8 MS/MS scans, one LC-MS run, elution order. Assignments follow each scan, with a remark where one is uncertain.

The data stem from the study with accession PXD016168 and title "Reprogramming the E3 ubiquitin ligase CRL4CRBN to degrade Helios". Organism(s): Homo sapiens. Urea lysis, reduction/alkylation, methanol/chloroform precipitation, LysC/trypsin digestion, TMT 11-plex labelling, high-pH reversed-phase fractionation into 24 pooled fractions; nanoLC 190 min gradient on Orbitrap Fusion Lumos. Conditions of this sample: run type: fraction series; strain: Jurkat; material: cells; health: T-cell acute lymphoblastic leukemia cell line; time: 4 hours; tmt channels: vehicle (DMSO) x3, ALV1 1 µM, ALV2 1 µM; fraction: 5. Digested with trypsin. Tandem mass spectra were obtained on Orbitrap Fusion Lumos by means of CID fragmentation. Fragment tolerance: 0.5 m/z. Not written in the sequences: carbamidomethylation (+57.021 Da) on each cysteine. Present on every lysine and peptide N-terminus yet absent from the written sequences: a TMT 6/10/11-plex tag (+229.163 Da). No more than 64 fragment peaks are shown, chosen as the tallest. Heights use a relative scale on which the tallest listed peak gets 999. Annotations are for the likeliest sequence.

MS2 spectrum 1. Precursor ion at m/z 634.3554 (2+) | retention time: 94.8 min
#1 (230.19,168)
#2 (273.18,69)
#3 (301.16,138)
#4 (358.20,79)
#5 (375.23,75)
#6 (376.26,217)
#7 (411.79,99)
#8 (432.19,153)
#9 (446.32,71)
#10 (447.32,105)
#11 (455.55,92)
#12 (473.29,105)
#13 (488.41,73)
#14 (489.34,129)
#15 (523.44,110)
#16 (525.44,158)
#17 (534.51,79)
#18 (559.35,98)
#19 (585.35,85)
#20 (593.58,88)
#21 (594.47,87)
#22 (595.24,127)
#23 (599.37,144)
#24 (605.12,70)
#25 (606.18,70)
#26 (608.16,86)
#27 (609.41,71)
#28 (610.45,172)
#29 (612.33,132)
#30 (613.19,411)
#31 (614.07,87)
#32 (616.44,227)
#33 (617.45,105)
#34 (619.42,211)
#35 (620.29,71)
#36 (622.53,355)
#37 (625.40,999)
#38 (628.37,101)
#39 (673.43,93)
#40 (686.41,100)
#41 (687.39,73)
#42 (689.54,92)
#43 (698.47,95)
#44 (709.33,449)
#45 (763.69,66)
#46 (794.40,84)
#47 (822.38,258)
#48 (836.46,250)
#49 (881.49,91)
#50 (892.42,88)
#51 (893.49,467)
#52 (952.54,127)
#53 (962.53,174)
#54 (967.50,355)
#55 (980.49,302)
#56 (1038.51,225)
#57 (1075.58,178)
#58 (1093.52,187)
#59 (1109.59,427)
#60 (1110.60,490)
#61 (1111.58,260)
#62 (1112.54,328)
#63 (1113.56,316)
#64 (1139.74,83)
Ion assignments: 375.23 (y3 +SLR); 446.32 (y4 +A); 559.35 (y5 +L); 673.43 (y6 +N); 836.46 (y7 +Y); 967.50 (y8 +M); 301.16 (b1 +A); 432.19 (b2 +M); 595.24 (b3 +Y); 709.33 (b4 +N); 822.38 (b5 +L); 893.49 (b6 +A); 980.49 (b7 +S); 1093.52 (b8 +L); 358.20 (y3-NH3); 962.53 (b7-H2O); 1075.58 (b8-H2O); 273.18 (a1); 794.40 (a5); 625.40 (prec-H2O²⁺)
Proposed sequence: AMYNLASLR (prob. 99%)
Precursor neutral mass: 1266.696 Da
Cleavage: one end was not made by the enzyme

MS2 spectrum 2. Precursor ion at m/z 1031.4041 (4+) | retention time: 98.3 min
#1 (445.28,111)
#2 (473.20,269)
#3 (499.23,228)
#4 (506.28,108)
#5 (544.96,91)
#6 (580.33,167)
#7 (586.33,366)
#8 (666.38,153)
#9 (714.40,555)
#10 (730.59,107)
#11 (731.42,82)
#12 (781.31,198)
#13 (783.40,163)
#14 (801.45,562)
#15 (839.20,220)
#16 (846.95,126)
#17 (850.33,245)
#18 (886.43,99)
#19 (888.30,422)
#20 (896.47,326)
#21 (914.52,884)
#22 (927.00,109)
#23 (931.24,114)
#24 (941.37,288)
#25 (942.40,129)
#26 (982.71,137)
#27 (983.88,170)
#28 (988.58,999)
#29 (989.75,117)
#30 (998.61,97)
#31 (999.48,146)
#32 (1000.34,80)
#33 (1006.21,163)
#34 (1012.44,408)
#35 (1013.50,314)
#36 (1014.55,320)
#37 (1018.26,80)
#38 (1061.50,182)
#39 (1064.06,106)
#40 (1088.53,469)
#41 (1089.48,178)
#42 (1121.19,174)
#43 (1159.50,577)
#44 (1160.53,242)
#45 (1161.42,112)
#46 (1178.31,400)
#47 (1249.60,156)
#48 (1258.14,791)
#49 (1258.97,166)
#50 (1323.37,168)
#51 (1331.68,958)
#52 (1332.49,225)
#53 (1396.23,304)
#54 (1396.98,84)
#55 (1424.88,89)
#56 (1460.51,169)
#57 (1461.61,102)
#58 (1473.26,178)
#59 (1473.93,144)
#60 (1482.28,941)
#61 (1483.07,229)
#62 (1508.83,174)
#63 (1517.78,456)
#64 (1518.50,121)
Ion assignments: 846.95 (y13²⁺); 927.00 (y14²⁺ +C); 983.88 (y15²⁺ +N); 1064.06 (y16²⁺ +C); 1121.19 (y17²⁺ +N); 1178.31 (y18²⁺ +N); 1258.14 (y19²⁺ +C); 839.20 (y19³⁺); 888.30 (y20³⁺ +F); 1396.23 (y21²⁺ +E); 931.24 (y21³⁺); 1424.88 (y22²⁺ +G); 1482.28 (y23²⁺ +N[Deamidated]); 988.58 (y23³⁺); 1517.78 (y24²⁺ +A); 1012.44 (y24³⁺); 506.28 (b2 +LY); 666.38 (b3 +C); 781.31 (b4 +D); 941.37 (b5 +C); 1088.53 (b6 +F); 1159.50 (b7 +A); 1331.68 (y20²⁺ or b9); 1460.51 (b10 or y11-NH3); 942.40 (b5 iso1); 1089.48 (b6 iso1); 1160.53 (b7 iso1)
Proposed sequence: LYCDCFAN[Deamidated]GEFCNNCNCTNCYNNLEHENER as its M+1 isotope (prob. 80%) / LYCDCFANGEFCNN[Deamidated]CNCTNCYNNLEHENER as its M+1 isotope (prob. 5%) / LYCDCFANGEFCN[Deamidated]NCNCTNCYNNLEHENER as its M+1 isotope (prob. 5%)
Precursor neutral mass: 4121.587 Da (M+1 peak)

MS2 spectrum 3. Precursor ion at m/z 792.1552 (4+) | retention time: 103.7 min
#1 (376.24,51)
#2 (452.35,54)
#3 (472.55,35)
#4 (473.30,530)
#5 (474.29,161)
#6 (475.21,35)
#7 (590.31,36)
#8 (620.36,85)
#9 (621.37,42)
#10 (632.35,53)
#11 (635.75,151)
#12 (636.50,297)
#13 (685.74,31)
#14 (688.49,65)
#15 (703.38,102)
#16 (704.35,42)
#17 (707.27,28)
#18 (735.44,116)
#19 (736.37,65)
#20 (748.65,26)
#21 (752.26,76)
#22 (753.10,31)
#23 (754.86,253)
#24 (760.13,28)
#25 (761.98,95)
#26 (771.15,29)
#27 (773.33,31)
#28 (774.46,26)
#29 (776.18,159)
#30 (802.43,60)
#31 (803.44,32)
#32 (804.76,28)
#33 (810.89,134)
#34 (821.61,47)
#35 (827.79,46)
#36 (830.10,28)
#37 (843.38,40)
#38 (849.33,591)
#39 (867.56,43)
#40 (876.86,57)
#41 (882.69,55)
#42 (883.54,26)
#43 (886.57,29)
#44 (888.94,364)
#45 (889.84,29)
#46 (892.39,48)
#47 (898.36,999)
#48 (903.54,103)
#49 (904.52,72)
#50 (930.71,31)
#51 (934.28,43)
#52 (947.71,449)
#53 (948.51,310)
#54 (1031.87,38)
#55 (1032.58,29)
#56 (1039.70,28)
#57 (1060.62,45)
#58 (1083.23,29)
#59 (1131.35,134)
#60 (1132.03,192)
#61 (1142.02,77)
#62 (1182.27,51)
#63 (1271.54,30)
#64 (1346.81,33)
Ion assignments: 376.24 (y1 +K); 473.30 (y2 +P); 620.36 (y3 +F); 735.44 (y4 +D); 635.75 (y9²⁺); 886.57 (y13²⁺); 1131.35 (y18²⁺); 590.31 (b4); 703.38 (b5 +I); 802.43 (b6 +V); 903.54 (b7 +T); 898.36 (b15²⁺); 947.71 (b16²⁺ +V); 888.94 (b15-H2O²⁺); 474.29 (y2 iso1); 621.37 (y3 iso1); 704.35 (b5 iso1); 736.37 (y4 iso1); 803.44 (b6 iso1); 904.52 (b7 iso1)
Proposed sequence: DSTGIVTPSGTFHQHVPAGYM[Oxidation]DFPK as its M+2 isotope (prob. 60%) / DSTGIVTPSGTFHQ[Deamidated]HVPAGYM[Oxidation]DFPK as its M+1 isotope (prob. 35%)
Precursor neutral mass: 3164.592 Da (M+2 peak)

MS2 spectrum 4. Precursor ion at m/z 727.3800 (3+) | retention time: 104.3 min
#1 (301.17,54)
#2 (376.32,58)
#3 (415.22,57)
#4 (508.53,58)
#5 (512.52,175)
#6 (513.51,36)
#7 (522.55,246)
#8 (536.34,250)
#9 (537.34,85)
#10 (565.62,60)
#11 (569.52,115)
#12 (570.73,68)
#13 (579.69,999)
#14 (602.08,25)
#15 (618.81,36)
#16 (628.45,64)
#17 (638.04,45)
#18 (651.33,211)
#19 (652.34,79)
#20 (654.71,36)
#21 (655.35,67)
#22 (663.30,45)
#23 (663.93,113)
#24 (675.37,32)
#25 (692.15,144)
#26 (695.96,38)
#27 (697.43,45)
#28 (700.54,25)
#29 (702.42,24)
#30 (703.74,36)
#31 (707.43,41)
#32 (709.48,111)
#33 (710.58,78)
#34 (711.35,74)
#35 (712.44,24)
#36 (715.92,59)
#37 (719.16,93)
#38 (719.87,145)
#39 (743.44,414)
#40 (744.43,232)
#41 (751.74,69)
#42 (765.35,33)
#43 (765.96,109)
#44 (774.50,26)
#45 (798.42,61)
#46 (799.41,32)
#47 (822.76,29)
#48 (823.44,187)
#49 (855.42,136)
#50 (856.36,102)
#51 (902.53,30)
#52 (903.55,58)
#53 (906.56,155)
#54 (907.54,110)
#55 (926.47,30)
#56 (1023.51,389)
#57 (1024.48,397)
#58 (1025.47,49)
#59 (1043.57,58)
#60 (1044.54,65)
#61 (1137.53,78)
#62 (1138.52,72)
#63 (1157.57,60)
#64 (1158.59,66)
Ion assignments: 376.32 (y1 +K); 536.34 (y2 +C); 651.33 (y3 +N[Deamidated]); 798.42 (y4 +F); 855.42 (y5 +G); 926.47 (y6 +A); 1023.51 (y7 +P); 1137.53 (y8 +N); 569.52 (y8²⁺); 638.04 (y9²⁺ +H); 719.16 (y10²⁺ +Y); 628.45 (b4); 743.44 (b5 +D); 906.56 (b6 +Y); 1043.57 (b7 +H); 522.55 (b7²⁺); 1157.57 (b8 +N); 692.15 (b11²⁺ +PAG); 765.35 (b12²⁺ +F); 579.69 (b8²⁺ or y13³⁺); 537.34 (y2 iso1); 652.34 (y3 iso1); 744.43 (b5 iso1); 799.41 (y4 iso1); 907.54 (b6 iso1)
Proposed sequence: LTALDYHNPAGFN[Deamidated]CK (prob. 99%)
Precursor neutral mass: 2179.118 Da

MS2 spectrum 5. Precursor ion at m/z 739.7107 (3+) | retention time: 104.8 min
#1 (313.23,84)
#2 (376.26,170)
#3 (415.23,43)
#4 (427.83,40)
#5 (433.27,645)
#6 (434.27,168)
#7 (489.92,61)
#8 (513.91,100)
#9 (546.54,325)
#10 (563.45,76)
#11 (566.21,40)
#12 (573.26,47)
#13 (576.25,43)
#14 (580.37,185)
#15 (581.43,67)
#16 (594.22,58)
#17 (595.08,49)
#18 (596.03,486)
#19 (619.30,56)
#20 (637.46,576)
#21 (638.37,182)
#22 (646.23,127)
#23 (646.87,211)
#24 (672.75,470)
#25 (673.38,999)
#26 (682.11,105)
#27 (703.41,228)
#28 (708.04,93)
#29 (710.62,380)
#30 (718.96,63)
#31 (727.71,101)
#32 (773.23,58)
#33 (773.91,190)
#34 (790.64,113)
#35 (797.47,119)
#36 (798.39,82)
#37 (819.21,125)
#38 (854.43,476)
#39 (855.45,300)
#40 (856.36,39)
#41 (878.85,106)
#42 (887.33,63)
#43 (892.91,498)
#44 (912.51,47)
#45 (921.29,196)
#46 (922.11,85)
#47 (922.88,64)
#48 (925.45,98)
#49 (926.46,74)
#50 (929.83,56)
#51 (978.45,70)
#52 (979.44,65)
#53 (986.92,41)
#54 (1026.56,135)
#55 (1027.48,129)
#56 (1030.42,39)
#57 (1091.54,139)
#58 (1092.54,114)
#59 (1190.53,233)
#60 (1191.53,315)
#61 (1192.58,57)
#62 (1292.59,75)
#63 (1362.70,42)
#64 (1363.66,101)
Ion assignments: 376.26 (y1 +K); 433.27 (y2 +G); 580.37 (y3 +F); 637.46 (y4 +G); 797.47 (y5 +C); 854.43 (y6 +G); 427.83 (y6²⁺); 925.45 (y7 +A); 1026.56 (y8 +T); 513.91 (y8²⁺); 929.83 (y18²⁺); 415.23 (b3 +AGG); 978.45 (b10); 489.92 (b10²⁺); 1091.54 (b11 +L); 546.54 (b11²⁺); 1190.53 (b12 +V); 596.03 (b12²⁺); 646.23 (b13²⁺ +T); 1362.70 (b14 +A); 682.11 (b14²⁺); 710.62 (b15²⁺ +G); 790.64 (b16²⁺ +C); 819.21 (b17²⁺ +G); 892.91 (b18²⁺ +F); 672.75 (b14-H2O²⁺); 434.27 (y2 iso1); 581.43 (y3 iso1); 638.37 (y4 iso1); 855.45 (y6 iso1); 926.46 (y7 iso1); 1092.54 (b11 iso1)
Proposed sequence: AGGGGGGDYGLVTAGCGFGK as its M+1 isotope (prob. 99%)
Precursor neutral mass: 2216.110 Da (M+1 peak)

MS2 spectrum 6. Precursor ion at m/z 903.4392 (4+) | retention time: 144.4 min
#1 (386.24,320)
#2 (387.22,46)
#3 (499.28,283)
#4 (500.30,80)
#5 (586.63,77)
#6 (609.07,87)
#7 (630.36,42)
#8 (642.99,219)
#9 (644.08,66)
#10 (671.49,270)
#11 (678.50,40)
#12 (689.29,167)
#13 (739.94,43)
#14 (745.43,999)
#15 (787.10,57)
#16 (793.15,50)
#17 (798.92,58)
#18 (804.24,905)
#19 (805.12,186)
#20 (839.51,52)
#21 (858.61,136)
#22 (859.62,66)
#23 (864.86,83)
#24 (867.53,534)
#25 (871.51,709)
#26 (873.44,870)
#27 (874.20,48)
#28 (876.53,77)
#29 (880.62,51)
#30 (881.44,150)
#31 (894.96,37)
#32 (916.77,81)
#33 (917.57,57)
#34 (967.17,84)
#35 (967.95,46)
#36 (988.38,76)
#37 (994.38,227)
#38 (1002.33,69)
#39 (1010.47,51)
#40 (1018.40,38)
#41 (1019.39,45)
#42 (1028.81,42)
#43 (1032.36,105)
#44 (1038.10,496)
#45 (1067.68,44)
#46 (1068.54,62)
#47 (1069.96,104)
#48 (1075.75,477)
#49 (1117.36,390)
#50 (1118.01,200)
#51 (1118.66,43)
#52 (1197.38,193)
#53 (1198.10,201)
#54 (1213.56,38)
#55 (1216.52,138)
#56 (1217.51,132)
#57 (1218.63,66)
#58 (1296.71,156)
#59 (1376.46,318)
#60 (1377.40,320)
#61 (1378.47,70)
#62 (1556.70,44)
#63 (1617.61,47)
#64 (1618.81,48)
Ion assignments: 386.24 (y3 +PNR); 499.28 (y4 +L); 630.36 (y5 +M); 858.61 (y7 +PM); 1018.40 (y8 +C); 1216.52 (y10 +PT); 609.07 (y10²⁺); 689.29 (y11²⁺ +C); 642.99 (b10²⁺); 671.49 (b11²⁺ +G); 804.24 (b14²⁺ +PPA); 881.44 (b16²⁺ +PG); 916.77 (b17²⁺ +A); 967.17 (b18²⁺ +T); 1010.47 (b19²⁺ +S); 1067.68 (b20²⁺ +N); 1117.36 (b21²⁺ +V); 1197.38 (b22²⁺ +C); 1376.46 (y11 or b25²⁺); 387.22 (y3 iso1); 500.30 (y4 iso1); 859.62 (y7 iso1); 1217.51 (y10 iso1)
Proposed sequence: AGMAAHFQQLGPPAPGATSNVCPTCPMMLPNR as its M+2 isotope (prob. 95%)
Precursor neutral mass: 3609.728 Da (M+2 peak)

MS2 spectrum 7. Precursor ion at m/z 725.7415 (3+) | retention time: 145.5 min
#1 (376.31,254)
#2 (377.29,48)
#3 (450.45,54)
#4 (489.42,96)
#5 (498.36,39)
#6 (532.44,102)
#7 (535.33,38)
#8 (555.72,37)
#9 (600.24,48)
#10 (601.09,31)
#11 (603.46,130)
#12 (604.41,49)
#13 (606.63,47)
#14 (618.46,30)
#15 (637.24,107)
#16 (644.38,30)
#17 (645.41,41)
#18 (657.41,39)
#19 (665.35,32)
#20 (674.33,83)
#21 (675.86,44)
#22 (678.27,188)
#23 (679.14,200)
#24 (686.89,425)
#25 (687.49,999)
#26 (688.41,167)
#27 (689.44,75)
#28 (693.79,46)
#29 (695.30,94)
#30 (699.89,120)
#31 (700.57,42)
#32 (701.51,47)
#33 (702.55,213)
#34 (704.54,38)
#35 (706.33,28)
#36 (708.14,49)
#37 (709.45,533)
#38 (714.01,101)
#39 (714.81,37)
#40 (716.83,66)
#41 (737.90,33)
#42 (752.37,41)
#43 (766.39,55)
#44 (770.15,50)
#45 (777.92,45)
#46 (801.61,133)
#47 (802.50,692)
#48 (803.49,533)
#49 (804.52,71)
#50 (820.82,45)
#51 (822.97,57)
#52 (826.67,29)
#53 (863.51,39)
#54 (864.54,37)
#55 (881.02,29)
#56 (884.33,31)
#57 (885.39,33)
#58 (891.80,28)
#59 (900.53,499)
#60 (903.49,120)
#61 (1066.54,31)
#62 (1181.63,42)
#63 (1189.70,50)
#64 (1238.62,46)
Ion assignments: 376.31 (y1 +K); 489.42 (y2 +L); 603.46 (y3 +N); 535.33 (b3 +AFS); 802.50 (b6 +PGL); 377.29 (y1 iso1)
Proposed sequence: AFSPGLPPQSCSLNLK as its M+1 isotope (prob. 90%) / AFSPGLPPQ[Deamidated]SCSLNLK (prob. 10%)
Precursor neutral mass: 2174.203 Da (M+1 peak)

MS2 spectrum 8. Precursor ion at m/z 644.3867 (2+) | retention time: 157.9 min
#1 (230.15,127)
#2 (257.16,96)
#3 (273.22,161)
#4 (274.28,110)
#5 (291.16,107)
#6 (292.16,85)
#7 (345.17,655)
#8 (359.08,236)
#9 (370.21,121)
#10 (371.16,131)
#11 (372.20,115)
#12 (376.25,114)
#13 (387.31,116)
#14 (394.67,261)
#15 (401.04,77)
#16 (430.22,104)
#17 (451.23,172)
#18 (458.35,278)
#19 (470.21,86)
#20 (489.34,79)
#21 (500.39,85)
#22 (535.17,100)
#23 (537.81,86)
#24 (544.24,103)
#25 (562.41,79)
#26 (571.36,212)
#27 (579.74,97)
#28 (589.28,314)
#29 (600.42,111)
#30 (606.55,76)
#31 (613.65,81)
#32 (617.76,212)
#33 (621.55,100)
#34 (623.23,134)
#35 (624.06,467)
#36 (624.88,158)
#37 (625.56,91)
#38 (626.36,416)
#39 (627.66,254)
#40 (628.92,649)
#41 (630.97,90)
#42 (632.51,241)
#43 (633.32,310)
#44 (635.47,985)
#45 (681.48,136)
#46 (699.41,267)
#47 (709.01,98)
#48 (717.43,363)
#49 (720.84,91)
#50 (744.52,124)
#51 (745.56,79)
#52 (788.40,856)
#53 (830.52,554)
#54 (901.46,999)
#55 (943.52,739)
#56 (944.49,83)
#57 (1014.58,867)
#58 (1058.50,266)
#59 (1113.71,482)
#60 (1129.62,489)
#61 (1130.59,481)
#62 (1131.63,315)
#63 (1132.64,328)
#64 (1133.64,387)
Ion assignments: 387.31 (y3 +LVR); 500.39 (y4 +L); 571.36 (y5 +A); 699.41 (y6 +Q); 830.52 (y7 +M); 943.52 (y8 +I); 345.17 (b1 +D); 458.35 (b2 +I); 589.28 (b3 +M); 717.43 (b4 +Q); 788.40 (b5 +A); 901.46 (b6 +L); 1014.58 (b7 +L); 1113.71 (b8 +V); 257.16 (y2-NH3); 370.21 (y3-NH3); 430.22 (a2); 635.47 (prec-H2O²⁺); 944.49 (y8 iso1)
Proposed sequence: DIMQALLVR (prob. 99%)
Precursor neutral mass: 1286.759 Da